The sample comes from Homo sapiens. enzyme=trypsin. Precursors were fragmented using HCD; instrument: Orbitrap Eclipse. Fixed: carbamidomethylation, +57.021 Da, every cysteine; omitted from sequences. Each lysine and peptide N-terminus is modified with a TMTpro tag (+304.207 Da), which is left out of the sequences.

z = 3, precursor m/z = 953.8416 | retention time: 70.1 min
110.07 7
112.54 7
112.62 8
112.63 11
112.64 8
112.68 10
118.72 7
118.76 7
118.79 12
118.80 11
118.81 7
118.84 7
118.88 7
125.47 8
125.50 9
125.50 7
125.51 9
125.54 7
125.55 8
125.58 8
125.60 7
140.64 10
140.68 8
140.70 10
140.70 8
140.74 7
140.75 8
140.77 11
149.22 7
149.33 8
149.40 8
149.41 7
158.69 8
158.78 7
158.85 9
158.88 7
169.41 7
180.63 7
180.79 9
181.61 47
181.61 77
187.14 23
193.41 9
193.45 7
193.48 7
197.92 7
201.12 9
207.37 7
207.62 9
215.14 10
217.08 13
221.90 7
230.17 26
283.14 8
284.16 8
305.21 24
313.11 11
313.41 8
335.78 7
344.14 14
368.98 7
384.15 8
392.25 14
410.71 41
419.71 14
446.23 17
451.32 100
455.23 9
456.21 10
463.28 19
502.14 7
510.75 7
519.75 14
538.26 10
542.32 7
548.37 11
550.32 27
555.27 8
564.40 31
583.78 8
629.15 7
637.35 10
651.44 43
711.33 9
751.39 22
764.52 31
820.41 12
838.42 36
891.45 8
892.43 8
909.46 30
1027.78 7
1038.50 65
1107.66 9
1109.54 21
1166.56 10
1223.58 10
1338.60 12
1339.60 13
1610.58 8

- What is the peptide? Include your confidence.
  SASSNSAEAGGDTVTLDDILSLK
Probability: 0.99

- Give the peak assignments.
  whole tag: 305.21
int LDD: 344.14
b1: 392.25
y1: 451.32
b2: 463.28
b3: 550.32
y2: 564.40
b4: 637.35
y3: 651.44
b5: 751.39
y4: 764.52
b6-H2O: 820.41
b6: 838.42
b7-H2O: 891.45
b7-NH3: 892.43
b7: 909.46
b8: 1038.50
y7: 1107.66
b9: 1109.54
b10: 1166.56
b11: 1223.58
b12: 1338.60
b12 isotope: 1339.60

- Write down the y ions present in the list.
  y1, y2, y3, y4 and y7.